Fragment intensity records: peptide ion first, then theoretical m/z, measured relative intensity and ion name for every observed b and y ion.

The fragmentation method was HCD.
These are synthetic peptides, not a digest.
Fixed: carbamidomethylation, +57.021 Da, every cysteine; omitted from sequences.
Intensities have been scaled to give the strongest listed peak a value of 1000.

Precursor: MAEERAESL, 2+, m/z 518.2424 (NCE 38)
132.102 180 "y1"
203.085 220 "b2"
219.134 200 "y2"
332.127 30 "b3"
575.315 160 "y5"
617.271 80 "b5"
688.308 30 "b6"
704.357 450 "y6"
817.351 160 "b7"
833.400 840 "y7"
904.437 1000 "y8"

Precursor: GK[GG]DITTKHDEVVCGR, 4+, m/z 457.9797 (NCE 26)
175.119 20 "y1"
196.589 40 "y3++"
208.100 10 "b3++"
232.140 110 "y2"
246.123 170 "y4++"
295.658 50 "y5++"
300.167 50 "b2"
315.166 20 "b5++"
370.856 30 "b9+++"
392.171 1000 "y3"
413.870 190 "b10+++"
415.194 220 "b3"
434.547 40 "y11+++"
446.893 90 "b11+++"
472.242 130 "y12+++"
479.916 20 "b12+++"
486.222 70 "y8++"
491.239 780 "y4"
498.267 10 "b8++"
510.584 110 "y13+++"
528.278 50 "b4"
550.269 60 "y9++"
555.781 70 "b9++"
590.308 220 "y5"
591.297 350 "y14+++"
600.793 200 "y10++"
620.302 440 "b10++"
629.325 30 "b5"
651.317 600 "y11++"
669.836 420 "b11++"
707.859 60 "y12++"
719.350 80 "y6"
765.372 210 "y13++"
834.377 40 "y7"
971.436 50 "y8"

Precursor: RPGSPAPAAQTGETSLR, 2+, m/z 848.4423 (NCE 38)
175.119 1000 "y1"
254.161 140 "b2"
288.203 70 "y2"
311.183 60 "b3"
375.235 60 "y3"
398.215 200 "b4"
403.219 140 "b9++"
467.249 50 "b10++"
476.283 520 "y4"
517.773 60 "b11++"
565.794 60 "y11++"
566.305 540 "b6"
662.347 80 "y6"
734.394 270 "b8"
763.394 180 "y7"
770.392 80 "y16++"
805.432 320 "b9"
891.453 50 "y8"
933.490 320 "b10"
962.490 130 "y9"
1033.527 40 "y10"
1034.538 70 "b11"
1091.559 140 "b12"
1130.580 570 "y11"
1201.617 80 "y12"
1220.602 320 "b13"
1298.670 430 "y13"
1321.650 50 "b14"
1408.682 60 "b15"
1442.723 170 "y15"
1521.766 40 "b16"
1539.776 350 "y16"

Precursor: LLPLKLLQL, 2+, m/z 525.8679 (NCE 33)
132.102 70 "y1"
227.175 220 "b2"
260.160 60 "y2"
283.207 20 "b5++"
324.228 30 "b3"
373.245 20 "y3"
412.784 1000 "y7++"
486.329 20 "y4"
565.407 280 "b5"
614.424 220 "y5"
678.491 30 "b6"
727.508 140 "y6"
824.560 660 "y7"

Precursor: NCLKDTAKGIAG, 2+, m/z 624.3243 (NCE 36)
147.076 260 "y2"
275.081 1000 "b2"
388.165 300 "b3"
430.745 70 "y9++"
445.277 130 "y5"
494.748 440 "b9++"
551.290 70 "b10++"
617.362 130 "y7"
631.287 180 "b5"
803.372 320 "b7"
860.484 220 "y9"
973.568 110 "y10"
988.488 160 "b9"

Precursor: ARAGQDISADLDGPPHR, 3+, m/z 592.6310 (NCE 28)
175.119 136 "y1"
253.645 197 "y4++"
282.156 318 "y5++"
300.148 136 "b6++"
339.670 91 "y6++"
356.690 45 "b7++"
396.212 212 "y7++"
400.206 288 "b8++"
409.231 212 "y3"
435.725 30 "b9++"
453.725 121 "y8++"
484.263 91 "b5"
489.244 106 "y9++"
493.239 258 "b10++"
506.283 409 "y4"
532.760 106 "y10++"
549.781 30 "b11++"
563.305 970 "y5"
599.290 849 "b6"
607.294 45 "b12++"
635.805 45 "b13++"
678.332 1000 "y6"
712.374 500 "b7"
739.355 45 "y14++"
791.416 273 "y7"
799.406 242 "b8"
801.387 30 "b16++"
870.443 197 "b9"
906.443 348 "y8"
977.480 242 "y9"
985.470 773 "b10"
1064.512 318 "y10"
1098.554 30 "b11"
1213.581 136 "b12"
1270.602 121 "b13"

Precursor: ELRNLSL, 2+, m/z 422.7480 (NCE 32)
132.102 1000 "y1"
219.134 670 "y2"
243.134 30 "b2"
399.235 300 "b3"
602.362 330 "y5"
626.362 620 "b5"
713.394 410 "b6"
715.446 120 "y6"

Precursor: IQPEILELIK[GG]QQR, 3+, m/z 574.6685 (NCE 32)
175.119 150 "y1"
242.150 730 "b2"
303.178 170 "y2"
337.191 70 "y4++"
393.733 70 "y5++"
431.236 450 "y3"
450.275 50 "y6++"
468.245 30 "b4"
514.796 20 "y7++"
571.338 70 "y8++"
581.329 50 "b5"
627.880 70 "y9++"
673.374 1000 "y4"
692.401 40 "y10++"
694.413 30 "b6"
740.928 720 "y11++"
786.458 660 "y5"
823.456 60 "b7"
899.542 630 "y6"
936.540 20 "b8"
1028.585 720 "y7"
1141.669 560 "y8"
1254.753 280 "y9"
1383.795 60 "y10"

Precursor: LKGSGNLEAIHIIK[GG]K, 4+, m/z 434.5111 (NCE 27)
147.113 80 "y1"
242.186 70 "b2"
279.156 40 "b6++"
299.208 10 "b3"
335.698 20 "b7++"
376.742 730 "y5++"
386.240 20 "b4"
389.251 160 "y2"
393.580 50 "y9+++"
433.285 190 "y6++"
443.261 80 "b5"
468.803 1000 "y7++"
502.335 300 "y3"
530.310 20 "b14+++"
533.324 880 "y8++"
541.318 110 "y14+++"
557.304 530 "b6"
589.866 270 "y9++"
615.419 330 "y4"
646.888 20 "y10++"
670.388 110 "b7"
675.399 30 "y11++"
747.425 20 "y13++"
752.478 220 "y5"
865.562 20 "y6"
870.468 10 "b9"
936.599 20 "y7"

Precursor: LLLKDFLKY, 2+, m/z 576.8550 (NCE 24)
182.081 180 "y1"
227.175 480 "b2"
310.176 260 "y2"
340.259 70 "b3"
407.229 20 "y6++"
423.260 30 "y3"
463.771 300 "y7++"
486.318 620 "b8++"
520.313 180 "y8++"
570.329 140 "y4"
583.381 160 "b5"
685.356 110 "y5"
730.450 100 "b6"
813.451 230 "y6"
843.534 1000 "b7"
926.535 570 "y7"
971.629 170 "b8"
1039.619 50 "y8"

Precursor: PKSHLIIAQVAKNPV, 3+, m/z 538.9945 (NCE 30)
118.086 80 "y1"
157.097 20 "b3++"
215.139 1000 "y2"
226.155 100 "b2"
282.169 160 "b5++"
313.187 100 "b3"
329.182 320 "y3"
338.711 810 "b6++"
378.224 70 "y7++"
395.253 830 "b7++"
413.743 30 "y8++"
430.771 690 "b8++"
457.277 210 "y4"
494.801 710 "b9++"
528.314 670 "y5"
544.335 270 "b10++"
563.330 360 "b5"
579.853 130 "b11++"
627.382 450 "y6"
643.901 140 "b12++"
676.414 550 "b6"
700.922 510 "b13++"
755.441 150 "y7"
789.498 230 "b7"
826.478 200 "y8"
860.535 250 "b8"
939.562 70 "y9"
988.594 200 "b9"
1087.662 40 "b10"
1158.699 60 "b11"

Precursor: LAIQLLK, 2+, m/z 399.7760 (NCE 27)
147.113 140 "y1"
185.128 470 "b2"
260.197 140 "y2"
298.213 30 "b3"
307.715 90 "y5++"
373.281 220 "y3"
426.271 200 "b4"
501.340 240 "y4"
539.355 60 "b5"
614.424 1000 "y5"
685.461 850 "y6"

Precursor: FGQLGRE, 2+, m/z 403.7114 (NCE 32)
148.060 20 "y1"
205.097 140 "b2"
237.637 10 "y4++"
304.162 20 "y2"
333.156 90 "b3"
361.183 420 "y3"
474.267 500 "y4"
602.326 290 "y5"
659.347 1000 "y6"